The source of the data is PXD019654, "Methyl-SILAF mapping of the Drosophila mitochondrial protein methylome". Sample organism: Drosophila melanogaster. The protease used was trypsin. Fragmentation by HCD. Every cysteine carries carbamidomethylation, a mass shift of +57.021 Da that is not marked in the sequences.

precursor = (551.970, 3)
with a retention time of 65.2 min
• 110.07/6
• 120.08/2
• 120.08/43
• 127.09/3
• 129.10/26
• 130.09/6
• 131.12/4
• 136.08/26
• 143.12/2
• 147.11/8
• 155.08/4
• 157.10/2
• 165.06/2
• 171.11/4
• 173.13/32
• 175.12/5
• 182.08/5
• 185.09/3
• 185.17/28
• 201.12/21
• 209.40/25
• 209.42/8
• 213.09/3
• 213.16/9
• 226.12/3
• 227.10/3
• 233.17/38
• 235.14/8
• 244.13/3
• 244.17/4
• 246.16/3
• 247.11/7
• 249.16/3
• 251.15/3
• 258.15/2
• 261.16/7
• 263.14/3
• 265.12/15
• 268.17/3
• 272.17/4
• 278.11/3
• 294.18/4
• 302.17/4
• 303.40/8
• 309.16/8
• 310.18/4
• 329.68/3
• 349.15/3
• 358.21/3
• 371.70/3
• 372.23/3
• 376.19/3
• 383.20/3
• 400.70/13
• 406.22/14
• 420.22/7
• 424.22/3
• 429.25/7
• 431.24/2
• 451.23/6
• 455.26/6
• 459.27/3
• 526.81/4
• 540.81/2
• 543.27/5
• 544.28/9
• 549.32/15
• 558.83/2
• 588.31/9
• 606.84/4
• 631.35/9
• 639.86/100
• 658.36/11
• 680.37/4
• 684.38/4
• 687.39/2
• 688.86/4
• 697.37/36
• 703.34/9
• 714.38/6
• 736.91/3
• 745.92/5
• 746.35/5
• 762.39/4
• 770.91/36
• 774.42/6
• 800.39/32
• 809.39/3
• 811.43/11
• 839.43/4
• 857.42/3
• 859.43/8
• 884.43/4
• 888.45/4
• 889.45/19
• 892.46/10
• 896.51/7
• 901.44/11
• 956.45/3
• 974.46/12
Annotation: 110.07 [H immonium]; 120.08 [F immonium]; 136.08 [Y immonium]; 182.08 [y1]; 233.17 [a2]; 261.16 [b2]; 310.18 [y2]; 376.19 [b3]; 526.81 [y8 2+]; 631.35 [y10-NH3 2+]; 639.86 [y10 2+]; 688.86 [y11-NH3 2+]; 697.37 [y11 2+]; 736.91 [b12 2+]; 762.39 [y12-NH3 2+]; 770.91 [y12 2+]; 896.51 [y7]
Interpretation: LFDPERPVRPHKY [99%]
Elemental formula: C77H116N22O19 | Share of listed intensity explained: 36% | Backbone bonds with an ion: 7 of 12 | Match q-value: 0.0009 | From protein: GEO10172p1 (mRpS18C, Q9VA81) | Residues: 128-140 | Taxon: Drosophila melanogaster | Order not fixed by the main ion series: P4-E5, P7-H11